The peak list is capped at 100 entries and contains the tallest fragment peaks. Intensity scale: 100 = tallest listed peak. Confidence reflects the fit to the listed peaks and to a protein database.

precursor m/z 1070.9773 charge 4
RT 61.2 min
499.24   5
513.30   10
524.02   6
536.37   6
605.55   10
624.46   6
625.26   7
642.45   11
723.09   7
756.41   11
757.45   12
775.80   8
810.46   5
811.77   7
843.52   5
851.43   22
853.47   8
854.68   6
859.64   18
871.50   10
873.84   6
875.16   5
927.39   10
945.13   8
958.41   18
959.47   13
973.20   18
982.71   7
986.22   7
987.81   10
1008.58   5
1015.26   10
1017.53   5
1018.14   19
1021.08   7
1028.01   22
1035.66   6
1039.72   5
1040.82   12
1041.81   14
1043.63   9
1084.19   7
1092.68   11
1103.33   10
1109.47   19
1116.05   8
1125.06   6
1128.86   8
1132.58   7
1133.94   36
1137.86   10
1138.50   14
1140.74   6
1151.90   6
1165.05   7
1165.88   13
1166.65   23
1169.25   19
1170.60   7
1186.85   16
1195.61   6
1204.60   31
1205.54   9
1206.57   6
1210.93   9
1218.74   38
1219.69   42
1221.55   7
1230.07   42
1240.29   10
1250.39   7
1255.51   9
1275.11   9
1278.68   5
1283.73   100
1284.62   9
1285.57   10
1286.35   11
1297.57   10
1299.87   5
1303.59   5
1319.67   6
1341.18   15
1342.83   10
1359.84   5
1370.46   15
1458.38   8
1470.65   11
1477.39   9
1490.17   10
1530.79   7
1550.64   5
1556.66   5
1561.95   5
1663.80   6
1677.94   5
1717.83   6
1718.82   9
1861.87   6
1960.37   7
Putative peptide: (itraq8)-SM(diox)QPGSDQNHFC(cam)QPTDVAVEPSTGAVFVSDGYC(cam)NSR
Reliability: 35%
Ions assigned: y4 (536.37), y6 (756.41), y15++ (810.46), y7 (871.50), b13++ (927.39), y8 (958.41), y8 M+1 (959.47), y18++ (973.20), y19++ (1008.58), b16++ (1084.19), b17++ (1133.94), y22++ (1165.88), b18++ (1169.25), y10 (1204.60), y10 M+1 (1205.54), b19++ (1218.74), y24++ (1278.68), y11-H2O (1285.57), y35+++ (1297.57), y11 (1303.59)

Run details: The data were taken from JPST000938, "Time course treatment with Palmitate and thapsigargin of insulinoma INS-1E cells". Sample from Rattus rattus. Conditions of this sample: material: INS-1E insulinoma cells; strain: INS-1E. Digestion enzyme: trypsin. Acquisition details: instrument LTQ Orbitrap Velos, fragmentation CID. Low-resolution MS/MS; allow 0.5 m/z on fragment masses.